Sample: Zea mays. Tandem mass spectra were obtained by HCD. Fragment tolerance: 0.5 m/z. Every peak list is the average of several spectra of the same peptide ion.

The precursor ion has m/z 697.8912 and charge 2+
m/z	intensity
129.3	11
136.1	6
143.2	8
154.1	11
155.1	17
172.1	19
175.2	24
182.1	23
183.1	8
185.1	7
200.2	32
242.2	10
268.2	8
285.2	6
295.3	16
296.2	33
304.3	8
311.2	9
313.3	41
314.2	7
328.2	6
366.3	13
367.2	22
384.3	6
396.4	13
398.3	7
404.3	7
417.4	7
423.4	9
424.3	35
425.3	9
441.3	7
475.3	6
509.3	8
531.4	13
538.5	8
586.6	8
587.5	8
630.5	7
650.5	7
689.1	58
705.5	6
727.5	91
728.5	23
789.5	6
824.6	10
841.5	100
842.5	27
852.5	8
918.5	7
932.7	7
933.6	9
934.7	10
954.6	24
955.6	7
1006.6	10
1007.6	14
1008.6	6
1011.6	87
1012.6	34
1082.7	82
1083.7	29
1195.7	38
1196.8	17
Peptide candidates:
* QALAGINPVNIER | near certain, 99%
Intensity explained: 79% | Order not fixed by the main ion series: Q1-A2
Peak labels: 172.1 a2 | 175.2 y1 | 182.1 b2-H2O | 200.2 b2 | 285.2 a3 | 295.3 b3-H2O | 296.2 b3-NH3 | 304.3 y2 | 313.3 b3 | 366.3 b4-H2O | 367.2 b4-NH3 | 384.3 b4 | 417.4 y3 | 423.4 b5-H2O | 424.3 b5-NH3 | 425.3 b5-NH3 isotope | 441.3 b5 | 531.4 y4 | 630.5 y5 | 650.5 b7-H2O | 689.1 parent-H2O++ | 727.5 y6 | 728.5 y6 isotope | 824.6 y7-NH3 | 841.5 y7 | 842.5 y7 isotope | 954.6 y8 | 955.6 y8 isotope | 1011.6 y9 | 1012.6 y9 isotope | 1082.7 y10 | 1083.7 y10 isotope | 1195.7 y11 | 1196.8 y11 isotope